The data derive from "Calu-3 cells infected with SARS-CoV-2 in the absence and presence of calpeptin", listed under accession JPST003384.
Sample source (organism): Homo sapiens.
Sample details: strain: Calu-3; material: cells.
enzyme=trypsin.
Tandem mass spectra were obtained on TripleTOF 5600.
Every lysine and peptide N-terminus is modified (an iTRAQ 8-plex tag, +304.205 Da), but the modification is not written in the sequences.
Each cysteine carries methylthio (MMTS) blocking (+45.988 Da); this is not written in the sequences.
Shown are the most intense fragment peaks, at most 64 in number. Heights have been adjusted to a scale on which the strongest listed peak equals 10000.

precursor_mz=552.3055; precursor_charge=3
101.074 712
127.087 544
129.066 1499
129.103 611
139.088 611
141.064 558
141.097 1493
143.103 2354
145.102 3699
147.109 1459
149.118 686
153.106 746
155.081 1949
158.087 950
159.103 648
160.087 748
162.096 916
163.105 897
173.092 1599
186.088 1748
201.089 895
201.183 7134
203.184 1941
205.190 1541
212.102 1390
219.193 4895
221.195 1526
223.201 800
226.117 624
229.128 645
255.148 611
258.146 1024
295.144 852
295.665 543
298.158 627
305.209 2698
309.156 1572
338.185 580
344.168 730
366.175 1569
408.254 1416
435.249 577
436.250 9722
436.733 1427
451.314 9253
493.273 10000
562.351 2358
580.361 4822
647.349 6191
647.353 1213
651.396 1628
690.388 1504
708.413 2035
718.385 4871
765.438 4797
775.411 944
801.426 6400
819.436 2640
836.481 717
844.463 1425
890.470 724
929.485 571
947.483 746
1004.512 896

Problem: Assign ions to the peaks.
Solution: 451.31 -> y1 +K; 580.36 -> y2 +E; 651.40 -> y3 +A; 708.41 -> y4 +G; 765.44 -> y5 +G; 836.48 -> y6 +A; 436.25 -> b1 +M; 493.27 -> b2 +G; 647.35 -> b4 +PG; 718.39 -> b5 +A; 819.44 -> b6 +T; 890.47 -> b7 +A; 947.48 -> b8 +G; 1004.51 -> b9 +G; 562.35 -> y2-H2O; 801.43 -> b6-H2O; 929.49 -> b8-H2O; 408.25 -> a1; 690.39 -> a5; 127.09 -> internal GP-CO; 129.07 -> internal GA; 155.08 -> internal GP; 173.09 -> internal AT; 186.09 -> internal AGG; 212.10 -> internal GPG; 226.12 -> internal PGA

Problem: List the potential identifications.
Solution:
1. MGPGATAGGAEK	0.99

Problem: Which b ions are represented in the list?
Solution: b1, b2, b4, b5, b6, b7, b8 and b9.